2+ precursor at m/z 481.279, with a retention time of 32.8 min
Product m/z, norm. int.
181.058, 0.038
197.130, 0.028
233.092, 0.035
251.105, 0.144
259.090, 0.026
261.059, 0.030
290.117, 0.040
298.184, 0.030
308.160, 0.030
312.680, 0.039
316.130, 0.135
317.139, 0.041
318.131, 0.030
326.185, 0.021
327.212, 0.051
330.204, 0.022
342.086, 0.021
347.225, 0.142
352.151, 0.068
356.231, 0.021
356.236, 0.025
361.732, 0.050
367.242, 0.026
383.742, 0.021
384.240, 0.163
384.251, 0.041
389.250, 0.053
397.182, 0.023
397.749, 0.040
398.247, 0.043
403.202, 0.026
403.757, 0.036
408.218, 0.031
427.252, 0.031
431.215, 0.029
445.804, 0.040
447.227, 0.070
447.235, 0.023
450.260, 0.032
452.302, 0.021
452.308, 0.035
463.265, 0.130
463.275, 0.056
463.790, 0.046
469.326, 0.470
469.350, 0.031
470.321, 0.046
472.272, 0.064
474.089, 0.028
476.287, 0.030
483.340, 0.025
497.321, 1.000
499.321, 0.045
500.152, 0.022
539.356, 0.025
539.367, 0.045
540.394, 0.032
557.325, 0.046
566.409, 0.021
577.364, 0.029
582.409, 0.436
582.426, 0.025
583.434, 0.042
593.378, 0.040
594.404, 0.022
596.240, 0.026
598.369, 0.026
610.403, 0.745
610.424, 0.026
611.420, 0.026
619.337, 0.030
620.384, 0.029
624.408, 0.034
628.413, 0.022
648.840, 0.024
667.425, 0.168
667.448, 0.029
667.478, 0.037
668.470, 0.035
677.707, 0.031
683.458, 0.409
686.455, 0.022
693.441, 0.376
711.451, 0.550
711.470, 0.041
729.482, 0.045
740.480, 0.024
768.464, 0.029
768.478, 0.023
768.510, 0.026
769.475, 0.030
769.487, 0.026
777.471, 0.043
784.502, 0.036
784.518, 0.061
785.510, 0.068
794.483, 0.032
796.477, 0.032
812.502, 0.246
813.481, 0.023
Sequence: RGLGILTTM
Estimated probability: 80%
Runners-up: RNIILTTM 15%
Measured neutral mass: 960.543 Da
Fragment matches, taking the likeliest candidate: y2 251.11, y3 352.15, b3 327.21, b4 384.24, b5 497.32, b6 610.40, b7 711.45, b7^2 356.23, b8 812.50, y2-H2O 233.09, y4-H2O 447.23, b6-NH3 593.38, b7-H2O 693.44, b7-H2O^2 347.23, b8-H2O 794.48, b8-H2O^2 397.75, b8-NH3^2 398.25, a5 469.33, a6 582.41, a7 683.46, a8 784.50, parent-H2O^2 472.27

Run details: The analysed material came from Mus musculus. Experimental condition: material: plasma; extract: endogenous peptide extract. Protease treatment was omitted before the peptides were measured. Tandem mass spectra were obtained on timsTOF HT.